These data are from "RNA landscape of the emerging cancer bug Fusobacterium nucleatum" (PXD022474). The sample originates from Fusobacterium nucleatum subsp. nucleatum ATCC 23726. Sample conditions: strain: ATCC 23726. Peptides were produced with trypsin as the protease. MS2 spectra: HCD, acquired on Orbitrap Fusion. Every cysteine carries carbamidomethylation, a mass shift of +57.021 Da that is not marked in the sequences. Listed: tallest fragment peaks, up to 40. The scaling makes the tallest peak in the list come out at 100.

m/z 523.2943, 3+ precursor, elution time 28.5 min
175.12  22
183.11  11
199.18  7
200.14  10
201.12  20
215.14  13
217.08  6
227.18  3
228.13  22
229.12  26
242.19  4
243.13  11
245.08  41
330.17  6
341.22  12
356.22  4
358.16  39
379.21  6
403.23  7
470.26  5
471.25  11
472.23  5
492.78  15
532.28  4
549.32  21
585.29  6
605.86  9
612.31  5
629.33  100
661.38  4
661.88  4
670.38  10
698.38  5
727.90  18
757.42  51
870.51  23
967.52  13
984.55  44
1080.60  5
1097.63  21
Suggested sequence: IDEIINIKPEIDR
Certainty: confident, 99%
Mods: none; Chemical formula: C69H118N18O23; Mass error: -0.4 ppm; Matched intensity: 96%; Cleavages seen: 11 of 12; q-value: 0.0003; Protein match: L-erythro-3,5-diaminohexanoate dehydrogenase (kdd, Q8RHX3); Residues: 126-138; Organism: Fusobacterium nucleatum
Annotated peaks: 175.12 y1 | 403.23 y3 | 532.28 y4 | 629.33 y5 | 757.42 y6 | 379.21 y6++ | 870.51 y7 | 984.55 y8 | 492.78 y8++ | 1097.63 y9 | 549.32 y9++ | 605.86 y10++ | 670.38 y11++ | 727.90 y12++ | 229.12 b2 | 358.16 b3 | 471.25 b4 | 698.38 b6 | 612.31 y5-NH3 | 967.52 y8-NH3 | 1080.60 y9-NH3 | 661.38 y11-H2O++ | 201.12 a2 | 330.17 a3 | 199.18 int II-CO | 200.14 int IN-CO | 215.14 int EI-CO | 217.08 int DE-CO | 227.18 int II | 228.13 int IN | 242.19 int IK | 243.13 int EI | 245.08 int DE | 341.22 int IIN | 470.26 int EIIN | 661.88 y11-H2O++ M+1